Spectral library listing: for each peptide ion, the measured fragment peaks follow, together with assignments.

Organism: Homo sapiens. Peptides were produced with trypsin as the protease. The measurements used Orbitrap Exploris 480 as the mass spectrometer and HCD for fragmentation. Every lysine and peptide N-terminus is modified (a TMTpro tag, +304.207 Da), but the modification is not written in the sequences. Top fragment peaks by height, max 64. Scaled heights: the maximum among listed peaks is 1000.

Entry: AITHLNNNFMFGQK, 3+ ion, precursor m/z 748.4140
110.0714/1000 "imm(H)"
590.3834/662 "b3"
364.2250/311 "b4++"
636.4004/301 "y3"
489.3359/277 "b2"
451.3202/251 "y1"
727.4427/239 "b4"
783.4689/234 "y4"
376.2519/225 "b1"
572.3729/197 "b3-H2O"
591.8315/167 "b8++"
477.7884/137 "b6++"
120.0809/124 "imm(F)"
534.8100/121 "b7++"
583.3181/120 "b8-NH3++"
305.2147/116 "tag ion"
350.2276/114
230.1704/114
699.4479/104 "a4"
914.5087/101 "y5"
642.8550/96
355.2197/93 "b4-H2O++"
229.0933/88 "int. NN"
420.7669/88 "b5++"
569.3204/86
388.2882/72
546.3570/70
840.5271/69 "b5"
579.3790/68 "y2"
665.3655/66 "b9++"
577.8336/58
656.8526/48 "b9-NH3++"
233.1805/47
651.3675/44
709.4319/43 "b4-H2O"
348.2569/40 "a1"
342.2119/38
461.3409/38 "a2"
343.1365/37 "int. NNN"
520.8126/36
634.3425/36
251.1505/36 "int. HL"
562.3518/35 "y2-NH3"
251.1215/35
239.1139/34 "int. TH"
562.3884/31 "a3"
352.1984/31 "int. ITH"
560.8080/30
526.2966/30 "b7-NH3++"
589.3790/29
212.0668/29
175.1191/27
223.1553/27 "int. HL-CO"
1061.5775/27 "y6"
228.1345/27 "int. LN"
376.1621/26 "int. NNF"
954.5701/26 "b6"
546.3932/26
812.5319/25 "a5"
512.2997/25
534.3177/24
406.7696/24
619.3732/22 "y3-NH3"
490.2048/22 "int. NNNF"
Posterior probability: 0.99